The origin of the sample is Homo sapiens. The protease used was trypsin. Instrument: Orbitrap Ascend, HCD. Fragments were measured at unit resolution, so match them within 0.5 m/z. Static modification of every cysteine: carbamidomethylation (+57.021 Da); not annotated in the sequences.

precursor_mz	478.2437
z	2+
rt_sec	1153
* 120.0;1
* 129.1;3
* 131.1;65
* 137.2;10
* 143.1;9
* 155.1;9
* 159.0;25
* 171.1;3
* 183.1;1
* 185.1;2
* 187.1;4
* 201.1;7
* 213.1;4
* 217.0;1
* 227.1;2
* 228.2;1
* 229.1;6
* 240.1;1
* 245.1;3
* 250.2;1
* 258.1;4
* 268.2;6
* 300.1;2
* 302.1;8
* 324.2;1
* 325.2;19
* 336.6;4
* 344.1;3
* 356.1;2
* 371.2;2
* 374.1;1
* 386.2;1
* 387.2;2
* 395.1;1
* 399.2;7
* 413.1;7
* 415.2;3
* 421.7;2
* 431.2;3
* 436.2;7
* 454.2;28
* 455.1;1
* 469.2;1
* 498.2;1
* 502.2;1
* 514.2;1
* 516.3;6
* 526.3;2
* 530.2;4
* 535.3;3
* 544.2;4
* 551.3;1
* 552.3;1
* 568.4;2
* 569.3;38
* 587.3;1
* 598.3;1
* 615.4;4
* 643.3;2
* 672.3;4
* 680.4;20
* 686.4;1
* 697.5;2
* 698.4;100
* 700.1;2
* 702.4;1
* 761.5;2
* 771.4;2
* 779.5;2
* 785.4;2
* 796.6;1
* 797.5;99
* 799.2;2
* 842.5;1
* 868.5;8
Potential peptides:
1. SAVEDEGLK(+8) [99%]
Molecular formula: C33[13C]6H66N8[15N]2O17
Monoisotopic mass: 954.4749 Da
Matched intensity: 75%
Bond coverage: 8 of 8
Source protein: Heat shock 70 kDa protein 1A (HSPA1A, P0DMV8)
Location: 551-559
Order not fixed by the main ion series: none
Fragment assignments:
- a2, 131.1
- y1-H2O, 137.2
- y1, 155.1
- b2, 159.0
- b3, 258.1
- y2, 268.2
- y3, 325.2
- b4, 387.2
- y7^2, 399.2
- y4-H2O, 436.2
- y4, 454.2
- y4 13C, 455.1
- y5, 569.3
- y6-H2O, 680.4
- y6, 698.4
- y7-H2O, 779.5
- y7, 797.5
- y8, 868.5